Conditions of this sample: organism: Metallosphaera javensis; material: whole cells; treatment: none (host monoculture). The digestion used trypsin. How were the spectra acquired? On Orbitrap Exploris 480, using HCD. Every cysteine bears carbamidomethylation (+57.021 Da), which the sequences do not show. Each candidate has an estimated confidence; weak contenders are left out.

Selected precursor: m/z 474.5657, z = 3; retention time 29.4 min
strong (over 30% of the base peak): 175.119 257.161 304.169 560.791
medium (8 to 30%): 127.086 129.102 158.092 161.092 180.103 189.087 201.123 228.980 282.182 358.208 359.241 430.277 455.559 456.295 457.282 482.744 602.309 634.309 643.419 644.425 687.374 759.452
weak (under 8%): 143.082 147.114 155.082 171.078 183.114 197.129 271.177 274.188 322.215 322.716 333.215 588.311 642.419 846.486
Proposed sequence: GPM(+15.99)GVIEDERFR
Confidence: fairly high, 90%
Modifications: oxidation on M3
Error: -1.1 ppm
Matched intensity: 44%
Bond coverage: 6 of 11
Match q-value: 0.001
Neutral mass: 1420.675 Da
Order taken from the database: G4-V5, I6-D8, E9-F11
Fragment annotation:
a2: 127.086
b2: 155.082
y1-NH3: 158.092
y1: 175.119
y4(2+): 304.169
y11(3+): 455.559
y7(2+): 482.744
y9(2+): 560.791
y10-CH4SO(2+): 602.309
y10(2+): 634.309